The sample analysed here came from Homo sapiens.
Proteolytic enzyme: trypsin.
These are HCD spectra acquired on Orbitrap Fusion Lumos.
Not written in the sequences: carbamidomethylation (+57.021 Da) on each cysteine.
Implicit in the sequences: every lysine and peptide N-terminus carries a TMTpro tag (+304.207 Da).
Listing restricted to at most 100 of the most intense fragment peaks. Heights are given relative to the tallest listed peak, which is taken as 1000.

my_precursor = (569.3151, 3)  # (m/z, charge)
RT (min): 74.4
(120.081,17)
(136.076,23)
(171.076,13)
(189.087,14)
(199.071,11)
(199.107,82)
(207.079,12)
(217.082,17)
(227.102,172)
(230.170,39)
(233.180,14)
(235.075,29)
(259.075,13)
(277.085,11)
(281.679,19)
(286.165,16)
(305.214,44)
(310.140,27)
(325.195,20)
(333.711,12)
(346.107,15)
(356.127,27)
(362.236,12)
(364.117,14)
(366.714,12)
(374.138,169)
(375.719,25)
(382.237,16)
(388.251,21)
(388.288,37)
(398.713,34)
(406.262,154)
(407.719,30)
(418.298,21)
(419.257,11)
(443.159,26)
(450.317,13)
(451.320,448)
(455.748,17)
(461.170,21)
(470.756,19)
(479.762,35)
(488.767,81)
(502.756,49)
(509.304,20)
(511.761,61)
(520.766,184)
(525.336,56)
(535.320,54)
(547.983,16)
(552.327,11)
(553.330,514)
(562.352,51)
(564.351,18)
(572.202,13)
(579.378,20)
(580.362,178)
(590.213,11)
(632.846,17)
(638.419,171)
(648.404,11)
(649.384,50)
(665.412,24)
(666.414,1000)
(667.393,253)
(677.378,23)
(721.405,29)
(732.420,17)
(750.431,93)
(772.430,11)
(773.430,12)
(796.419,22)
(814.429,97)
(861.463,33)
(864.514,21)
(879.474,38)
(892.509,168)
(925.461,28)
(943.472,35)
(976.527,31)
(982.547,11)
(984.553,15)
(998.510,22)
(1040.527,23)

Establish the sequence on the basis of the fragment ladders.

With a charge of 3+, the precursor at m/z 569.3151 amounts to 1704.923 Da as a neutral molecule.

y-ion ladder, read starting at the C-terminus, from H2O plus a proton (19.018):
y1 451.320: +432.302 = K(+304.21)
y2 580.362: +129.042 = E
y3 667.393: +87.031 = S
y4 814.429: +147.036 = M(+15.99)
y5 943.472: +129.043 = E
y6 1040.527: +97.055 = P
Gap between the last y ion and the whole peptide (MH+): 665.40 = an unassigned stretch

b series, read from the N-terminus, starting from a proton (1.007):
b1 406.262: +405.255 = T with the terminal +304.21
b2 553.330: +147.068 = F
b3 666.414: +113.084 = L/I
b5 892.509: +226.095 = a mass that would fit E + P

Match: TFLPEM[Oxidation]SEK, calculated mass 1704.925 Da. The ladders do not distinguish L from I.

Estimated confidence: almost certain
Matched peaks: 120.081 is imm F, 189.087 is internal SE-CO, 199.071 is internal SE-H2O, 199.107 is internal PE-CO, 207.079 is internal M[Oxidation]S-CO, 217.082 is internal SE, 227.102 is internal PE, 235.075 is internal M[Oxidation]S, 259.075 is internal EM[Oxidation]-H2O, 277.085 is internal EM[Oxidation], 281.679 is y2-H2O 2+, 305.214 is cleaved tag, 325.195 is y3-H2O 2+, 346.107 is internal EM[Oxidation]S-H2O, 356.127 is internal PEM[Oxidation]-H2O, 364.117 is internal EM[Oxidation]S, 374.138 is internal PEM[Oxidation], 375.719 is y4-CH4SO 2+, 398.713 is y4-H2O 2+, 406.262 is b1, 407.719 is y4 2+, 451.320 is y1, 461.170 is internal PEM[Oxidation]S, 488.767 is y6-CH4SO 2+, 511.761 is y6-H2O 2+, 520.766 is y6 2+, 525.336 is a2, 535.320 is b2-H2O, 547.983 is precursor-CH4SO 3+, 553.330 is b2, 562.352 is y2-H2O, 580.362 is y2, 590.213 is internal PEM[Oxidation]SE, 638.419 is a3, 648.404 is b3-H2O, 649.384 is y3-H2O, 666.414 is b3, 667.393 is y3, 750.431 is y4-CH4SO, 796.419 is y4-H2O, 814.429 is y4, 864.514 is a5, 879.474 is y5-CH4SO, 892.509 is b5, 925.461 is y5-H2O, 943.472 is y5, 976.527 is y6-CH4SO, 1040.527 is y6